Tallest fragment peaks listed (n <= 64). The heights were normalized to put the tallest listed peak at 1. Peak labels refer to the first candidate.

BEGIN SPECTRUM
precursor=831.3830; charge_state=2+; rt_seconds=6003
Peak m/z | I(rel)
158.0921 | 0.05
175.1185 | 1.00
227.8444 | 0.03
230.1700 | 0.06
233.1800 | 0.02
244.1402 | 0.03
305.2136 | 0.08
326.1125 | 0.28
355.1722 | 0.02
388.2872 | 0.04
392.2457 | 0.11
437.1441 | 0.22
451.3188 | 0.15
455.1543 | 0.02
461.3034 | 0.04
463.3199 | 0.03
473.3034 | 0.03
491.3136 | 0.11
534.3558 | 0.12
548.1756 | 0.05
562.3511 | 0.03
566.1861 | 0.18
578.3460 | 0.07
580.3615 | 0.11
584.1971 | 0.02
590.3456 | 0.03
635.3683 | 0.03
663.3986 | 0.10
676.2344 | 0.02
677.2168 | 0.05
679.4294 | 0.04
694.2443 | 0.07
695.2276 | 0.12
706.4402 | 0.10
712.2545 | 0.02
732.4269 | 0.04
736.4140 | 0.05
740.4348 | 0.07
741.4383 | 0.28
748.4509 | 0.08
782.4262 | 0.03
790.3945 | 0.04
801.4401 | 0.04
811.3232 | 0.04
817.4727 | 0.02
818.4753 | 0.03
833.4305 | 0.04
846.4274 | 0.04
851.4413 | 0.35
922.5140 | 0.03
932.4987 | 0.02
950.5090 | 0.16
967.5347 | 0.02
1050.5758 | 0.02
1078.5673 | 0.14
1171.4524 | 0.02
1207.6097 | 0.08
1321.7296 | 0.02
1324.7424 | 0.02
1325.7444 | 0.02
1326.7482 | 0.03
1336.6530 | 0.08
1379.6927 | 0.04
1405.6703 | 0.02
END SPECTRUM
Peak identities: 158.0921 (y1-NH3); 175.1185 (y1); 305.2136 (whole tag); 326.1125 (y2); 392.2457 (b1); 437.1441 (y3-H2O); 455.1543 (y3); 463.3199 (a2); 473.3034 (b2-H2O); 491.3136 (b2); 566.1861 (y4-H2O); 578.3460 (b3); 584.1971 (y4); 635.3683 (b4); 694.2443 (y5-H2O); 695.2276 (y5-NH3); 712.2545 (y5); 736.4140 (b5); 811.3232 (y6); 833.4305 (b6-H2O); 851.4413 (b6); 922.5140 (a7); 932.4987 (b7-H2O); 950.5090 (b7); 1050.5758 (a8); 1078.5673 (b8); 1171.4524 (y10); 1207.6097 (b9); 1336.6530 (b10)
Likeliest peptide: [+304.2071]-SVSGTDVQEEC[+47.9847]R, highly likely
Formula: C58[13C]7H109N17[15N]2O29S
Precursor error: -1.2 ppm
Share of listed intensity explained: 65%
Organism: Homo sapiens
Measured neutral mass: 1660.751 Da
Residues whose order the peaks leave open: none

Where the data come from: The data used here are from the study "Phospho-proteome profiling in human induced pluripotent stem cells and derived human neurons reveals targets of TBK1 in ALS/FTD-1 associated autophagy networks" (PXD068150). The material is from Homo sapiens. Conditions of this sample: method: TMTpro 18-plex, Orbitrap HCD MS2. Proteolytic enzyme: trypsin. Fragmentation technique: HCD.